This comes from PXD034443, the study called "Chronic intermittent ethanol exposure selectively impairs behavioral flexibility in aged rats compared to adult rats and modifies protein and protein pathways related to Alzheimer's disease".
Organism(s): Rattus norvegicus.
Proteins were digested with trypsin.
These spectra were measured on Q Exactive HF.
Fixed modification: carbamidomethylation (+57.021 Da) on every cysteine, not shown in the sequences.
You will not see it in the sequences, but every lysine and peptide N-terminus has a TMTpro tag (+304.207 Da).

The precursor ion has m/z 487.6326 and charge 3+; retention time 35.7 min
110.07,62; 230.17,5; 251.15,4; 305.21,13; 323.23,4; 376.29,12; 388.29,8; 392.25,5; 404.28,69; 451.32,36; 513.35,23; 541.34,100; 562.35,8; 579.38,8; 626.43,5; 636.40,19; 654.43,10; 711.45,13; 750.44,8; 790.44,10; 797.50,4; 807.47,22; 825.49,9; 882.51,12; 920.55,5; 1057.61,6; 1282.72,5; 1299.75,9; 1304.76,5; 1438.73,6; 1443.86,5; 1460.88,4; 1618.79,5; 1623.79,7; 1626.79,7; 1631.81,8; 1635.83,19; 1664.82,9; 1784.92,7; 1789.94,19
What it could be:
1. VHLGNGQK (0.99)
Chemical formula: C52[13C]14H111N15[15N]4O17
Monoisotopic mass: 1459.8756 Da
Precursor error: +0.2 ppm
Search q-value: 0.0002
From protein: Glucose-6-phosphatase 3 (G6pc3, Q6AZ83)
Species: Rattus norvegicus
Peaks accounted for: 541.34 = b2; 404.28 = b1; 110.07 = H immonium; 451.32 = y1; 513.35 = a2; 807.47 = y5; 636.40 = y3; 305.21 = cleaved tag; 711.45 = b4; 882.51 = b6; 376.29 = a1; 654.43 = b3; 790.44 = y5-NH3; 825.49 = b5; 750.44 = y4; 562.35 = y2-NH3; 579.38 = y2; 1057.61 = y7; 626.43 = a3; 920.55 = y6; 251.15 = int(HL); 1460.88 = precursor; 797.50 = a5